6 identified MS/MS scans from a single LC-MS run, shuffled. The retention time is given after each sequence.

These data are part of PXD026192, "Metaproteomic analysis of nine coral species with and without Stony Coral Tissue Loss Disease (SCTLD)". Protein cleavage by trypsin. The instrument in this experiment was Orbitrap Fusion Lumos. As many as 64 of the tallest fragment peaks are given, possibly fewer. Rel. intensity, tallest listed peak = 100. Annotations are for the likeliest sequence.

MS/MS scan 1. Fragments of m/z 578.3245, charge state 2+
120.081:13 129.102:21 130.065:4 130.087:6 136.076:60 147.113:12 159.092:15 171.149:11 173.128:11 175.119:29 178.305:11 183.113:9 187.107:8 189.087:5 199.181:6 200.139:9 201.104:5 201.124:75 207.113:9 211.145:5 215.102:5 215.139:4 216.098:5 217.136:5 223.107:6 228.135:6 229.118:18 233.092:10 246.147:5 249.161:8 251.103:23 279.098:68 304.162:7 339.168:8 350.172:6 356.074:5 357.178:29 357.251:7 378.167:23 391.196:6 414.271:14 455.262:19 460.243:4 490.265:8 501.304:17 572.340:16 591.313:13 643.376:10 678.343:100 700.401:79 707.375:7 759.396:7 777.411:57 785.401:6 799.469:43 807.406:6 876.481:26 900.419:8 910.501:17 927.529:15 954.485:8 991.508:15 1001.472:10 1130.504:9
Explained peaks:
* 147.113 = y1 +K
* 357.251 = y3 +PL
* 414.271 = y4 +G
* 501.304 = y5 +S
* 572.340 = y6 +A
* 643.376 = y7 +A
* 700.401 = y8 +G
* 799.469 = y9 +V
* 927.529 = y10 +Q
* 229.118 = b2 +DI
* 357.178 = b3 +Q
* 129.102 = y1-H2O
* 130.087 = y1-NH3
* 910.501 = y10-NH3
* 455.262 = y10-H2O++
* 339.168 = b3-H2O
* 201.124 = a2
* 216.098 = int(ASG)
* 228.135 = int(VGA)
Top hit: DIQVGAASGPLK (almost certain)
tR = 36.9 min

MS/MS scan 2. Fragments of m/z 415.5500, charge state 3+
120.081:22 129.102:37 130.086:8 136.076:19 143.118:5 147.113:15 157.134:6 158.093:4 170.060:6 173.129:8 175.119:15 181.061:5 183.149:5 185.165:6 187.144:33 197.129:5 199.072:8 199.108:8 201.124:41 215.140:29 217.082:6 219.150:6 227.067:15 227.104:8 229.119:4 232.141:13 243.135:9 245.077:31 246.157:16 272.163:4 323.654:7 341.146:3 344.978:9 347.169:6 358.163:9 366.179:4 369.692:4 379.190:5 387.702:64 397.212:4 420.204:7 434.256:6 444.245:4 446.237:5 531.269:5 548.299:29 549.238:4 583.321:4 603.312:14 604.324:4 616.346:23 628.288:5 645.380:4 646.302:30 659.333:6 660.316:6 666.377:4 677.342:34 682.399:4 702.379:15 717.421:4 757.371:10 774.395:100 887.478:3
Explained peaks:
* 147.113 = y1 +K
* 434.256 = y3 +MR
* 548.299 = y4 +N
* 677.342 = y5 +E
* 774.395 = y6 +P
* 387.702 = y6++
* 887.478 = y7 +L
* 444.245 = y7++
* 243.135 = b2 +LE
* 358.163 = b3 +D
* 129.102 = y1-H2O
* 130.086 = y1-NH3
* 531.269 = y4-NH3
* 659.333 = y5-H2O
* 660.316 = y5-NH3
* 757.371 = y6-NH3
* 379.190 = y6-NH3++
* 215.140 = a2
* 199.108 = int(PE-CO)
* 201.124 = int(DL-CO)
* 217.082 = int(ED-CO)
* 227.067 = int(ED-H2O)
* 227.104 = int(PE)
* 229.119 = int(DL)
* 245.077 = int(ED)
* 341.146 = int(PEN)
* 628.288 = int(PENMR)
Top hit: LEDLPENMRK (almost certain)
tR = 31.3 min

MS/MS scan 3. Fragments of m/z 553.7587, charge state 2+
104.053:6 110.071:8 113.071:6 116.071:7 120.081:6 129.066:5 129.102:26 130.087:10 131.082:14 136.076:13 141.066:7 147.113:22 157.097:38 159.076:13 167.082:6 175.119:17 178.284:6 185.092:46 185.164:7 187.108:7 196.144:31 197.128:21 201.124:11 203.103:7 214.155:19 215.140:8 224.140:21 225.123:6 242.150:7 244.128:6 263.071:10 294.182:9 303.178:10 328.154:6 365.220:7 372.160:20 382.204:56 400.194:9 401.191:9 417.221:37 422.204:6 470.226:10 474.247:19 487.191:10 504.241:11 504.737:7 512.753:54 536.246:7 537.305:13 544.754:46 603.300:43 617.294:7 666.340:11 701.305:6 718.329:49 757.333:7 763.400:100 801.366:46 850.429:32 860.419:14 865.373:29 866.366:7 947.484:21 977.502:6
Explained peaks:
* 175.119 = y1 +R
* 303.178 = y2 +Q
* 417.221 = y3 +N
* 603.300 = y4 +W
* 718.329 = y5 +D
* 242.150 = b2 +QL
* 400.194 = y3-NH3
* 701.305 = y5-NH3
* 801.366 = y6-CH4SO
* 224.140 = b2-H2O
* 225.123 = b2-NH3
* 372.160 = b3-NH3
* 487.191 = b4-NH3
* 214.155 = a2
* 544.754 = precursor-H2O++
* 104.053 = M immonium
Top hit: QLM(+15.99)DWNQR (almost certain)
tR = 28.0 min

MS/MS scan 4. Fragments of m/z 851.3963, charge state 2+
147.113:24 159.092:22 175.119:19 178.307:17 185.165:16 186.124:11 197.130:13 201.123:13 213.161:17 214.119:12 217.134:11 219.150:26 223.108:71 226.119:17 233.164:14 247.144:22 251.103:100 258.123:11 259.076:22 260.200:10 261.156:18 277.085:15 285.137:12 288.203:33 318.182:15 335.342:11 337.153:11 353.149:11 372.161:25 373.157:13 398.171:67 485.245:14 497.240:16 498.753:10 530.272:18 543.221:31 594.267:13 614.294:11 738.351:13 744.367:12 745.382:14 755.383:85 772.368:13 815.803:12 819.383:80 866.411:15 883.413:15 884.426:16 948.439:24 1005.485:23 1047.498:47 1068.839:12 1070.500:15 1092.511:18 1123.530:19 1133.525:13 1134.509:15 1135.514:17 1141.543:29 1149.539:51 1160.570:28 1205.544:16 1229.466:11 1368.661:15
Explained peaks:
* 147.113 = y1 +K
* 261.156 = y2 +N
* 594.267 = y4 +M(+15.99)W
* 819.383 = y6 +PQ
* 1134.509 = y8 +WE
* 1205.544 = y9 +A
* 251.103 = b2 +SY
* 398.171 = b3 +F
* 497.240 = b4 +V
* 530.272 = y4-CH4SO
* 755.383 = y6-CH4SO
* 884.426 = y7-CH4SO
* 1070.500 = y8-CH4SO
* 1141.543 = y9-CH4SO
* 223.108 = a2
* 318.182 = int(FVA)
* 373.157 = int(PQM(+15.99))
* 159.092 = W immonium
* 1135.514 = y8 iso1
Top hit: SYFVAWEPQM(+15.99)WNK (almost certain)
tR = 58.0 min

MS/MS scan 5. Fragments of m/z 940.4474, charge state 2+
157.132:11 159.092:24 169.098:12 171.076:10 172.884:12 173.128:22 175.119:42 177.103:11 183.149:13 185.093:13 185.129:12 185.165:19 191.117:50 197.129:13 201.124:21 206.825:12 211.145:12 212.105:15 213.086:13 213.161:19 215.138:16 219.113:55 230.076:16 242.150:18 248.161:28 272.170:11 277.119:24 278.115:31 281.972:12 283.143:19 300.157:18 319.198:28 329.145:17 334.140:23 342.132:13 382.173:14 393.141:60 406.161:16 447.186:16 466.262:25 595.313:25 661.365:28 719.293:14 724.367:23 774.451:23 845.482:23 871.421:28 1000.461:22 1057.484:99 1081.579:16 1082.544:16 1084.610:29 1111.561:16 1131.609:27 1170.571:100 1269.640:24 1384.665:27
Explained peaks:
* 248.161 = y2 +TK
* 319.198 = y3 +A
* 466.262 = y4 +F
* 595.313 = y5 +E
* 871.421 = y7 +FE
* 1000.461 = y8 +E
* 1057.484 = y9 +G
* 1170.571 = y10 +L
* 1269.640 = y11 +V
* 1384.665 = y12 +D
* 219.113 = b2 +AF
* 382.173 = b3 +Y
* 191.117 = a2
* 300.157 = int(LGE)
* 329.145 = int(NDV)
* 334.140 = int(GEF)
* 393.141 = int(YND)
* 406.161 = int(EFE)
Top hit: AFYNDVLGEFEEFATK (almost certain)
tR = 72.7 min

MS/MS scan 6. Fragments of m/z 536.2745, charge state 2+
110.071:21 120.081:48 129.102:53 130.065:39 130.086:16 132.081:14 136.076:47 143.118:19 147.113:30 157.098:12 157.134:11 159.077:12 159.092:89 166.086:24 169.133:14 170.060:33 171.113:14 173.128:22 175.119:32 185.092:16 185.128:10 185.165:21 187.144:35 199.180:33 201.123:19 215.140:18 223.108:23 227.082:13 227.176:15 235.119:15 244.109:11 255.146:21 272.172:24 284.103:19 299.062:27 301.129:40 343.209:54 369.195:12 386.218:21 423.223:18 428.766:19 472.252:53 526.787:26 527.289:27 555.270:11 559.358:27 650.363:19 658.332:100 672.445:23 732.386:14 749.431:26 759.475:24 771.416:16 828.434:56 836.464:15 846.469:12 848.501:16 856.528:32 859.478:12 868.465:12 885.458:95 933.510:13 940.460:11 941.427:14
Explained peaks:
* 175.119 = y1 +R
* 272.172 = y2 +P
* 343.209 = y3 +A
* 472.252 = y4 +E
* 658.332 = y5 +W
* 771.416 = y6 +I
* 828.434 = y7 +G
* 885.458 = y8 +G
* 244.109 = b2 +WG
* 301.129 = b3 +G
* 255.146 = y2-NH3
* 159.092 = W immonium
Top hit: WGGIWEAPR (almost certain)
tR = 48.2 min